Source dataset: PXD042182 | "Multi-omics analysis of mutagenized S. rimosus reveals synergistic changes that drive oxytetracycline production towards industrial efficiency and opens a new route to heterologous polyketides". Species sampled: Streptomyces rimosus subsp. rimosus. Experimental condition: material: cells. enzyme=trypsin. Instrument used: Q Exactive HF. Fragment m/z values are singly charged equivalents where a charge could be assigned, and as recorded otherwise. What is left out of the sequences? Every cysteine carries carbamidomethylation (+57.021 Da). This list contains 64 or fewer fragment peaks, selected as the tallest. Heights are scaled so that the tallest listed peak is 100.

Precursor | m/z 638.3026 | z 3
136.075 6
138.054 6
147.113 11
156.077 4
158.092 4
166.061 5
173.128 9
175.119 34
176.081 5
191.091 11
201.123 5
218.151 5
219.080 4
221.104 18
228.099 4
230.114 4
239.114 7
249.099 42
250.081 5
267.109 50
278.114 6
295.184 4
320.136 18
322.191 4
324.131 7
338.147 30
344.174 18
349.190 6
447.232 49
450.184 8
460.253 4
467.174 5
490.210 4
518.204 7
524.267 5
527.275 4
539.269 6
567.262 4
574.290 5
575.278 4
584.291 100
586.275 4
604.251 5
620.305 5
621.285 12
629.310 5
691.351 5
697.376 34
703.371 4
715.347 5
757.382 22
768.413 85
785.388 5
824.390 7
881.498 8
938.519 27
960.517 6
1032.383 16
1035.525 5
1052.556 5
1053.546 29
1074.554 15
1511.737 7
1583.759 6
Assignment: EHAM(ox)GSTMNGIALHGNTR
Match confidence: 0.70
Alternatives: EHAMGSTM(ox)NGIALHGNTR (0.20)
Protein's organism: Streptomyces rimosus; Precursor neutral mass: 1911.886 Da
Assigned peaks under the best match: y(5) (584.291), y(7) (768.413), b(2) (267.109), y(4) (447.232), b(2)-H2O (249.099), y(6) (697.376), y(1) (175.119), b(3) (338.147), y(9) (938.519), b(3)-H2O (320.136), b(10) (1032.383), y(8) (881.498), a(2) (239.114), y(15)-CH4SO (1511.737), y(6)++ (349.190), y(10) (1052.556), b(4)-H2O (467.174), y(1)-NH3 (158.092), internal AM(ox) (219.080), internal ALH (322.191), y(5)-NH3 (567.262)